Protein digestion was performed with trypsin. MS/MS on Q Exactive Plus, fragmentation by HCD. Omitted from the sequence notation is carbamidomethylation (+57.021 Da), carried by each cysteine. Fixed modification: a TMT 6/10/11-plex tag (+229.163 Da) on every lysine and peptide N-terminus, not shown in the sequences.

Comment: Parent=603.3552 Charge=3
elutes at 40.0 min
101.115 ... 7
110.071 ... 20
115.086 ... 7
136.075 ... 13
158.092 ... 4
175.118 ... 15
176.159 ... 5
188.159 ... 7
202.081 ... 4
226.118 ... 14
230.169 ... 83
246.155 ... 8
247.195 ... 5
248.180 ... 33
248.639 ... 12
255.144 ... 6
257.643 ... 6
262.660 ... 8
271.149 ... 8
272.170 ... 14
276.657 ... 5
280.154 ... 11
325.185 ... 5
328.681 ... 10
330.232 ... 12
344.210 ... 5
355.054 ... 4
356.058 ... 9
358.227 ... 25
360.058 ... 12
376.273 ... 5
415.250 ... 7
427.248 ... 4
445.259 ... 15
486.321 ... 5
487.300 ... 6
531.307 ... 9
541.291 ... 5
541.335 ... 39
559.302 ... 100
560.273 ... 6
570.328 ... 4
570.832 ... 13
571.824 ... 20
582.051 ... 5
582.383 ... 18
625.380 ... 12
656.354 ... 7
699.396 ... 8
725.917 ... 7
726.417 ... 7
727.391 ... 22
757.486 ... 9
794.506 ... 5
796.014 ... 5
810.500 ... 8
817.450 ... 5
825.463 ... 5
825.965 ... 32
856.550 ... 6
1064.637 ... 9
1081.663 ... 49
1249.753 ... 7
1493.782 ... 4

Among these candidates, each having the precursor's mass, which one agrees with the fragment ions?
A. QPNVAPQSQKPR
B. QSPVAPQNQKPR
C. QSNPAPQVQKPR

Answer: C
How many b and y ions match? 6 for A, 6 for B and 14 for C.

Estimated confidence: almost certain
Peaks accounted for:
m/z 559.302: b3
m/z 230.169: intact tag
m/z 1081.663: y7
m/z 541.335: y7++
m/z 358.227: b1
m/z 727.391: b5
m/z 445.259: b2
m/z 175.118: y1
m/z 226.118: PQ internal
m/z 272.170: y2
m/z 625.380: y9++
m/z 330.232: a1
m/z 1064.637: y7-NH3
m/z 757.486: y4
m/z 531.307: a3
m/z 810.500: PQVQK internal
m/z 699.396: a5
m/z 1249.753: y9
m/z 726.417: y11++ 13C
m/z 725.917: y11++
m/z 656.354: b4
m/z 255.144: y2-NH3
m/z 856.550: y5
m/z 541.291: b3-H2O
m/z 325.185: PQV internal
m/z 486.321: QK internal
m/z 427.248: b2-H2O
m/z 202.081: SN internal
m/z 158.092: y1-NH3